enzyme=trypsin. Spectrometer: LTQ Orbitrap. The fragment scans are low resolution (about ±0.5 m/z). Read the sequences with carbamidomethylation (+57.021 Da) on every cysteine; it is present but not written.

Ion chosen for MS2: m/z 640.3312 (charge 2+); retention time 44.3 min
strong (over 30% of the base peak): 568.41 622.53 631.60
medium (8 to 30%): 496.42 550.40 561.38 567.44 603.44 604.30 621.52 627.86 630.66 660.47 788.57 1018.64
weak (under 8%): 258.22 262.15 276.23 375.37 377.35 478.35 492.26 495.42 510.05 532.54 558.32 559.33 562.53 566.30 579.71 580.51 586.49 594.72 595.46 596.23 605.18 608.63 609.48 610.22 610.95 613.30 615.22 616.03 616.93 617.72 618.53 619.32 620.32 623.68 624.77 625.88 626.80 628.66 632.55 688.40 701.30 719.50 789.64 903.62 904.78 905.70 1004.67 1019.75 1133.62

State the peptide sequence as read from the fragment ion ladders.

Given a precursor m/z of 640.3312 and a charge of 2+, the neutral mass equals 1278.648 Da.

In the y series, reading runs from the C-terminus and begins at water plus a proton (19.018):
y2 276.23: +257.21 = a gap (could be A + W, or C(+57.02) + P, or E + K/Q, or R + T, in either order)
y3 375.37: +99.14 = V
y? 561.38: +186.01 = a gap (could be W, or A + D, or E + G, or S + V, in either order)
y? 660.47: +99.09 = V
y? 788.57: +128.10 = K/Q
y? 903.62: +115.05 = D
y? 1018.64: +115.02 = D
Going from the last y ion to the whole peptide (MH+): 261.02 = a gap (could be C(+57.02) + T, or F + N, or M(+15.99) + N, in either order)

We read the b series from the N-terminus, starting from a proton (1.007):
b2 262.15: +261.14 = a gap (could be C(+57.02) + T, or F + N, or M(+15.99) + N, in either order)
b3 377.35: +115.20 = D
b4 492.26: +114.91 = D
b5 620.32: +128.06 = K/Q
b6 719.50: +99.18 = V
b? 1004.67: +285.17 = a gap (could be E + R, or V + W, in either order)
b? 1133.62: +128.95 = E
Step from the final b ion to the whole peptide (MH+ - H2O): 128.02 = K/Q

These steps get as far as [gap 261.14]DD(K/Q)V[gap 186.01]VE(K/Q), leaving the gaps open.

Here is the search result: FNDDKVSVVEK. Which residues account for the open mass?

The gap of 261.14 is FN, calculated 261.111.
The gap of 186.01 is SV, calculated 186.100.
Total: 1278.646 Da calculated, 1278.648 Da from the precursor.

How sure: high
Explained peaks: 631.60 is precursor-H2O^2, 561.38 is y5, 603.44 is b5-NH3, 788.57 is y7, 1018.64 is y9, 660.47 is y6, 903.62 is y8, 719.50 is b6, 1004.67 is b9, 1133.62 is b10, 492.26 is b4, 375.37 is y3, 620.32 is b5, 262.15 is b2, 789.64 is y7 isotope, 276.23 is y2, 1019.75 is y9 isotope, 562.53 is y5 isotope, 258.22 is y2-H2O, 377.35 is b3, 904.78 is y8 isotope